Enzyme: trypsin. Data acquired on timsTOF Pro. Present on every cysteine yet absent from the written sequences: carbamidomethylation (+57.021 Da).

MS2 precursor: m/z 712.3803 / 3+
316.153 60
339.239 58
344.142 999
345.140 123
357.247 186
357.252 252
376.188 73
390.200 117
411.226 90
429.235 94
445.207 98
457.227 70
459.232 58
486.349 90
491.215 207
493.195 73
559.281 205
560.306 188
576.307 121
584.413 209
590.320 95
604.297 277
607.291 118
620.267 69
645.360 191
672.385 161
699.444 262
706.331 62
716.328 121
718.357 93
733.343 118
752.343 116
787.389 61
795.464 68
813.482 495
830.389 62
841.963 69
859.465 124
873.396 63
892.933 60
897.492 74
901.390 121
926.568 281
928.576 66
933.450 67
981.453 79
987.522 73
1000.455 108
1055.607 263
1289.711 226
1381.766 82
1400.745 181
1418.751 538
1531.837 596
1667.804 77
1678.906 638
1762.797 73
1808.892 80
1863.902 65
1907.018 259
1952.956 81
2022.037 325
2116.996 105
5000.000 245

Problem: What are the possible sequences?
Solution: LDDLFLESFEINDVKPLK
Estimated confidence: 0.99

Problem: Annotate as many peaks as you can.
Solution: 316.153 a3, 339.239 y3-H2O, 344.142 b3, 357.247 y3, 376.188 int DLF, 390.200 int FLE, 429.235 a4, 457.227 b4, 491.215 int DDLF, 493.195 int ESFE, 584.413 y5, 604.297 b5, 645.360 y11++, 699.444 y6, 795.464 y7-H2O, 813.482 y7, 926.568 y8, 933.450 b8, 1055.607 y9, 1289.711 y11, 1400.745 y12-H2O, 1418.751 y12, 1531.837 y13, 1678.906 y14, 1907.018 y16, 2022.037 y17

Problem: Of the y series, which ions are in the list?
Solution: y3, y5, y6, y7, y8, y9, y11, y12, y13, y14, y16 and y17.